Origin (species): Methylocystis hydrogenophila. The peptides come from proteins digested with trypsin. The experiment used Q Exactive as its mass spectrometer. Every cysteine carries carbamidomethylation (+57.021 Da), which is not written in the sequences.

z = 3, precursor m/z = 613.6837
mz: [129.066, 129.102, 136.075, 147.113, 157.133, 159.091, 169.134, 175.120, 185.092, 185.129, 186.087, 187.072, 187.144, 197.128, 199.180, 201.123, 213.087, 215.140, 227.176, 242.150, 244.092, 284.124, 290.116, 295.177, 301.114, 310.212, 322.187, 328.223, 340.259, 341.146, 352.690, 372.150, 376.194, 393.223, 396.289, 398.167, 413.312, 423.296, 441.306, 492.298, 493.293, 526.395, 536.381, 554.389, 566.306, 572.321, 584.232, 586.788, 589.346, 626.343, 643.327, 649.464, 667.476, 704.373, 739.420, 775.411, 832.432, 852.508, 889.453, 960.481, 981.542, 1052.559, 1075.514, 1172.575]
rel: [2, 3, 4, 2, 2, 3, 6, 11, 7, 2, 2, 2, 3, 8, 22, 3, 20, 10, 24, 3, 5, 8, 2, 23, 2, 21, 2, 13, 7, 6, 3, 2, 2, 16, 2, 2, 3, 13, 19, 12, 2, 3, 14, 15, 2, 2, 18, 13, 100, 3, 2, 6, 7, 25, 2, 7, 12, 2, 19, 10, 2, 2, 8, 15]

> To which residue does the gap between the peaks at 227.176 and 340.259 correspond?
That is a gap of 113.083, so it matches leucine or isoleucine (L/I) (residue mass 113.084).

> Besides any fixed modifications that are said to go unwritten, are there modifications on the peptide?
No, nothing to report.

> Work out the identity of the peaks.
AG internal: 129.066
PV-CO internal: 169.134
y1: 175.120
PD-CO internal: 185.092
AGG internal: 186.087
DA internal: 187.072
LT-CO internal: 187.144
PV internal: 197.128
a2: 199.180
PD internal: 213.087
LT internal: 215.140
b2: 227.176
DAG internal: 244.092
PDA internal: 284.124
y5++: 295.177
DAGG internal: 301.114
LLT-H2O internal: 310.212
y2: 322.187
LLT internal: 328.223
b3: 340.259
PDAG internal: 341.146
y6++: 352.690
y3-NH3: 376.194
y3: 393.223
PDAGG internal: 398.167
a4: 413.312
b4-H2O: 423.296
b4: 441.306
y4: 492.298
a5: 526.395
b5-H2O: 536.381
b5: 554.389
y5-NH3: 572.321
y12++: 586.788
y5: 589.346
y13++: 643.327
b6-H2O: 649.464
b6: 667.476
y6: 704.373
y7: 775.411
y8: 832.432
y9: 889.453
y10: 960.481
y11: 1075.514
y12: 1172.575

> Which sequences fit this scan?
LLLTLLPDAGGADPVAFR
Confidence: 0.99